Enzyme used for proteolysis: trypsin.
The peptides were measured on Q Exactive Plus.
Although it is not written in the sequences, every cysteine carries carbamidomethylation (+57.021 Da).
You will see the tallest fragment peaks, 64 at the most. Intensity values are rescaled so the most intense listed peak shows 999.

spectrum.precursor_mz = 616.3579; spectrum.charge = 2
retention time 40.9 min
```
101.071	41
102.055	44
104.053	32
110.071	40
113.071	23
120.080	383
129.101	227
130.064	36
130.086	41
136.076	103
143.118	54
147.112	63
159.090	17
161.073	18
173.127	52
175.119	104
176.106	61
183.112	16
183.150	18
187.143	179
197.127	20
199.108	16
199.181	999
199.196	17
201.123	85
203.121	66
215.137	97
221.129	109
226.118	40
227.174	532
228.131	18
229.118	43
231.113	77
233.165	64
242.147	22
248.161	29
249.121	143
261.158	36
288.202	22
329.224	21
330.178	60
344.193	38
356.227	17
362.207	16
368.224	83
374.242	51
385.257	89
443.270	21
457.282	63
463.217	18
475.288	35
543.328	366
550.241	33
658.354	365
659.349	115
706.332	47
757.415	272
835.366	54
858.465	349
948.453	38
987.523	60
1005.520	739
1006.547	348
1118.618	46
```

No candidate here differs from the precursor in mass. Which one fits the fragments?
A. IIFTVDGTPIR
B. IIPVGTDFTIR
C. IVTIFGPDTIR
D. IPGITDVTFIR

Result: A, IIFTVDGTPIR. Totals of matched b and y ions: 12 for A, 5 for B, 4 for C and 3 for D.

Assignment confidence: confident, 99%
Annotation:
120.080,F immonium
173.127,int TV-28
175.119,y1
183.112,int TV-18
199.108,int TP
199.181,a2
201.123,int TV
221.129,int FT-28
227.174,b2
231.113,int FT-18
233.165,int IF-28
249.121,int FT
261.158,int IF
288.202,y2
344.193,int IFT-18
356.227,b3-18
362.207,int IFT
368.224,y3-17
374.242,b3
385.257,y3
457.282,b4-18
463.217,int FTVD
475.288,b4
543.328,y5
658.354,y6
757.415,y7
858.465,y8
987.523,y9-18
1005.520,y9
1118.618,y10